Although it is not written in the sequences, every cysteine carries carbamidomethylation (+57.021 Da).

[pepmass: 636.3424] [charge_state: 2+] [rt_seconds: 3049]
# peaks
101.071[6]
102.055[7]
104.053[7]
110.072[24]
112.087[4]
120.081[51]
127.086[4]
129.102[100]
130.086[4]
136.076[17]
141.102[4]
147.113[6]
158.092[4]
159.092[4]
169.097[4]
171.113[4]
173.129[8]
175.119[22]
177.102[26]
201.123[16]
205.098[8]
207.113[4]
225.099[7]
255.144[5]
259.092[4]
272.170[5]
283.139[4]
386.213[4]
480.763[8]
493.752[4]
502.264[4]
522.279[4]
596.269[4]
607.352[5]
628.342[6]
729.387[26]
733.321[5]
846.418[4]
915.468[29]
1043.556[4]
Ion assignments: 102.055: imm(E), 112.087: imm(R-NH3), 158.092: y1-NH3, 159.092: imm(W), 175.119: y1, 201.123: a2, 255.144: y2-NH3, 272.170: y2, 386.213: y3, 522.279: y8++, 628.342: y5, 729.387: y6, 915.468: y7, 1043.556: y8
Rank 1: DIKWTIENPR (confidence 0.99)
PTMs: none
Chemical formula: C57H90N16O17
Precursor error: +2.6 ppm
Bonds covered: 7 of 9
Protein: Staphylococcal nuclease domain-containing protein 1 (DPMN_051193, A0A9D4CJC2)
Position in protein: 171-180
Order taken from the database: D1-I2, I6-E7

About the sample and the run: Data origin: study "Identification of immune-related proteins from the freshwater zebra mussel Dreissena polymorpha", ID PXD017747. Source species: Dreissena polymorpha. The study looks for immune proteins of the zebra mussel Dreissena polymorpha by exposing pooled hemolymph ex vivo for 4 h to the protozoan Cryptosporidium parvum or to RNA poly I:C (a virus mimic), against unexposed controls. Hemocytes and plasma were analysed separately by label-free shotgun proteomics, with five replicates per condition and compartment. The digesting enzyme was trypsin. Recorded on Q Exactive HF.